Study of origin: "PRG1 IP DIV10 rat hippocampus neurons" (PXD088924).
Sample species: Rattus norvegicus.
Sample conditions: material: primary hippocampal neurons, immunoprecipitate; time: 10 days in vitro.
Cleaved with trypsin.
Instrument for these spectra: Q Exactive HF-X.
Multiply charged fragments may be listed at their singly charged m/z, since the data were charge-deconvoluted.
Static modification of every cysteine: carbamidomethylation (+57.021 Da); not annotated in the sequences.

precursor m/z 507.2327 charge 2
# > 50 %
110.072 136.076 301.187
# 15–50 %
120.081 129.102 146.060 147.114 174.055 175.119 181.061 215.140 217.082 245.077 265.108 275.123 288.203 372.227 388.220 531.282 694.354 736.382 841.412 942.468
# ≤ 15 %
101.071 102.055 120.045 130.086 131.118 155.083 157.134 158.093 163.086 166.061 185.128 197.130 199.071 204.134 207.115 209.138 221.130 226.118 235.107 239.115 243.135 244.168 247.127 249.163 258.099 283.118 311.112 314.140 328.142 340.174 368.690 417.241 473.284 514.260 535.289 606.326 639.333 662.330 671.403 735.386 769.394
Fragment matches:
  147.114 y1
  204.134 y2
  301.187 y3
  388.220 y4
  535.289 y5
  606.326 y6
  769.394 y7
  245.077 b2
  129.102 y1-H2O
  130.086 y1-NH3
  217.082 a2
  102.055 E immonium
  120.081 F immonium
  136.076 Y immonium
Sequence: DEYAFSPGK (99%)
Calculated mass: 1012.4502 Da | Error: +0.7 ppm | Cleavages seen: 7 of 8 | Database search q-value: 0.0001 | Protein match: DNA topoisomerase 2 (Top2b, A0A8I5Y7L4) | Protein positions: 1406-1414 | Protein's organism: Rattus norvegicus | Observed mass: 1012.451 Da